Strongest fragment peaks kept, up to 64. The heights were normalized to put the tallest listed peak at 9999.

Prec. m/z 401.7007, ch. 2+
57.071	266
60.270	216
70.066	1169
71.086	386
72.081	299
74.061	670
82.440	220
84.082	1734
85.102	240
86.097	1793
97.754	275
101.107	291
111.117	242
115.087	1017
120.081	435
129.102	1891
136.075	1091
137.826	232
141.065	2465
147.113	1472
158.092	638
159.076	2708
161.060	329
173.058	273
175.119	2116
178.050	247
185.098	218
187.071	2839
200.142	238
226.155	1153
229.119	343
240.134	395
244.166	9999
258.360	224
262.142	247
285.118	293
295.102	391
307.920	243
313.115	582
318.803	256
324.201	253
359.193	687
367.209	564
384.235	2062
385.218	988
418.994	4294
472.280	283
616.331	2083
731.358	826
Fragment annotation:
mz,ion
147.11,y1
244.17,y2
359.19,y3
472.28,y4
616.33,y6
731.36,y7
187.07,b2
129.10,y1-H2O
226.16,y2-H2O
313.12,b4-H2O
159.08,a2
229.12,int(ID)
70.07,P immonium
84.08,K-NH3 immonium
86.10,L/I immonium
101.11,K immonium
Top hit: ADGSIDPK - almost certain, 99%
Mods: none; Backbone bonds with an ion: 6 of 7; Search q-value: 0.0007; Source protein: Probable malate:quinone oxidoreductase (mqo, A5FGX2); Location: 74-81; Neutral mass: 801.387 Da; Order not fixed by the main ion series: G3-S4

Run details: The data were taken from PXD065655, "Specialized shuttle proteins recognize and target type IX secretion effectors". Taxonomy: Flavobacterium johnsoniae. Proteins were proteolysed with trypsin. Data acquired on Q Exactive Plus. Charge deconvolution was applied to those fragments whose charge was readable.